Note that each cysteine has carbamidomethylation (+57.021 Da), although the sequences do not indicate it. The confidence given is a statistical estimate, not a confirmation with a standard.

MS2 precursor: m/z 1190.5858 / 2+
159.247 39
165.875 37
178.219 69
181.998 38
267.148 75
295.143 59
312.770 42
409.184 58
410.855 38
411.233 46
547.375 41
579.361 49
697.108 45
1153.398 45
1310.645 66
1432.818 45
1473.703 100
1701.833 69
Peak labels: 579.361 y4, 1310.645 y10, 1473.703 y11, 295.143 b2, 409.184 b3, 267.148 a2
Top hit: FFNATVNLYNTTWNDRYLK, good, 90%
Modifications: none
Formula: C111H158N28O31
Intensity explained: 42%
Cleavages seen: 5 of 18
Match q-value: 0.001
Source protein: SusC-like TonB-dependent receptor (Fjoh_0736, A5FLZ8)
Position in protein: 692-710
Observed mass: 2379.157 Da

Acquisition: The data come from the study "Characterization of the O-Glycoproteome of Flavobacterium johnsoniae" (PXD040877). The sample under study is from Flavobacterium johnsoniae UW101. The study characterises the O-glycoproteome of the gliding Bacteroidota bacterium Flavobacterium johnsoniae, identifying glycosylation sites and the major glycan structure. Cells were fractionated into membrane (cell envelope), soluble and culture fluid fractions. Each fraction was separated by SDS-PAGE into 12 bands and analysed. Sample details: strain: UW101; extract: SDS-PAGE gel bands, trypsin digest. Enzyme: trypsin. Mass spectrometer: Orbitrap Fusion Lumos.